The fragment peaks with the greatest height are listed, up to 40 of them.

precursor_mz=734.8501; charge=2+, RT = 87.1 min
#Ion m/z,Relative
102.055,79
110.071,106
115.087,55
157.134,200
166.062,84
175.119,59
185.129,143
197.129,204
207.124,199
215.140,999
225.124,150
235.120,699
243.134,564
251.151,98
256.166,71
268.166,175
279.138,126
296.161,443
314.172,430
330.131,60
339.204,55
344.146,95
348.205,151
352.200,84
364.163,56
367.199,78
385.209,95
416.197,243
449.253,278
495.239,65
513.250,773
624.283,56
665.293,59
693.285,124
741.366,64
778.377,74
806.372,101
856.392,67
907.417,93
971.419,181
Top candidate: ELAAIDDVEPHLM(ox), 0.98
Precursor mass error: -4.0 ppm
Share of listed intensity explained: 87%
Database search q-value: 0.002
Labelled peaks:
| m/z | ion |
|---|---|
| 279.138 | y2 |
| 416.197 | y3 |
| 513.250 | y4 |
| 741.366 | y6 |
| 856.392 | y7 |
| 971.419 | y8 |
| 243.134 | b2 |
| 314.172 | b3 |
| 385.209 | b4 |
| 352.200 | y3-CH4SO |
| 449.253 | y4-CH4SO |
| 495.239 | y4-H2O |
| 624.283 | y5-H2O |
| 907.417 | y8-CH4SO |
| 225.124 | b2-H2O |
| 296.161 | b3-H2O |
| 367.199 | b4-H2O |
| 102.055 | a1 |
| 215.140 | a2 |
| 157.134 | LA-CO internal |
| 185.129 | LA internal |
| 207.124 | PH-CO internal |
| 235.120 | PH internal |
| 251.151 | HL internal |
| 256.166 | LAA internal |
| 330.131 | DDV internal |
| 344.146 | IDD internal |
| 348.205 | PHL internal |
| 364.163 | EPH internal |
| 110.071 | immonium H |

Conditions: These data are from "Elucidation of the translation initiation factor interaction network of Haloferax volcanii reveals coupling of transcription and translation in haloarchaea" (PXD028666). The specimen is from Haloferax volcanii. Sample conditions: material: cytoplasmic extract, nickel affinity eluate; extract: His6-tag co-affinity isolation, tryptic digest. The protease used was trypsin. Acquired on LTQ Orbitrap Velos with HCD.